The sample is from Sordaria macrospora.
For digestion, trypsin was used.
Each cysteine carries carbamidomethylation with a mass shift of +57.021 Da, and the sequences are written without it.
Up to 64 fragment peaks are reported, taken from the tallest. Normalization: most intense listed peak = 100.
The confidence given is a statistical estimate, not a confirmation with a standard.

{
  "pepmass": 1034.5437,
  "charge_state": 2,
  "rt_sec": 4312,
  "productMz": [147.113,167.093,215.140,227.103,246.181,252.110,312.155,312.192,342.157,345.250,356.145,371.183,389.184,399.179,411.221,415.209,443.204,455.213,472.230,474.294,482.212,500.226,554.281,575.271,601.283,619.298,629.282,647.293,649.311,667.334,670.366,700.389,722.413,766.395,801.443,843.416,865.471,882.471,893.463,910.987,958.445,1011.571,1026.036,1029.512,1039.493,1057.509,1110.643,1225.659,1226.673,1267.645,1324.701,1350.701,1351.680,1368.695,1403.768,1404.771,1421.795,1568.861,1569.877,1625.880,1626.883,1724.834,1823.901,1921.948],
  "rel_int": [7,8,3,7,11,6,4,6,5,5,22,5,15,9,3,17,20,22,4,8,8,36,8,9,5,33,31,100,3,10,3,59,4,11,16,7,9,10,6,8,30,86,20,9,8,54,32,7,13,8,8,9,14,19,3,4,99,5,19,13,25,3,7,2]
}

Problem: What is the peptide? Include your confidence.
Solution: TFGHGFPVDVPLTPEEVVK (almost certain)

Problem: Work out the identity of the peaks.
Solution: 147.113 is y1 | 246.181 is y2 | 345.250 is y3 | 474.294 is y4 | 700.389 is y6 | 801.443 is y7 | 1011.571 is y9 | 1110.643 is y10 | 1225.659 is y11 | 1421.795 is y13 | 1568.861 is y14 | 1625.880 is y15 | 443.204 is b4 | 500.226 is b5 | 647.293 is b6 | 843.416 is b8 | 958.445 is b9 | 1057.509 is b10 | 1267.645 is b12 | 1368.695 is b13 | 1403.768 is y13-H2O | 1404.771 is y13-NH3 | 482.212 is b5-H2O | 629.282 is b6-H2O | 1039.493 is b10-H2O | 415.209 is a4 | 472.230 is a5 | 619.298 is a6 | 1029.512 is a10 | 1026.036 is precursor-NH3++ | 215.140 is internal LT | 227.103 is internal PE | 252.110 is internal GHG | 312.155 is internal PVD | 312.192 is internal PLT | 342.157 is internal FGH | 356.145 is internal PEE | 399.179 is internal FGHG | 411.221 is internal PVDV | 455.213 is internal PEEV | 554.281 is internal PEEVV | 667.334 is internal PLTPEE

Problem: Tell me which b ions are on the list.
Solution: b4, b5, b6, b8, b9, b10, b12 and b13.

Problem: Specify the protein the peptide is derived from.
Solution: Peroxisomal hydratase-dehydrogenase-epimerase (SMACR_09269, A0A8S8ZHD1), residues 548 to 566.

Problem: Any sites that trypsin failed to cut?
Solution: None.

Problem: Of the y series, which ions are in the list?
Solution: y1, y2, y3, y4, y6, y7, y9, y10, y11, y13, y14 and y15.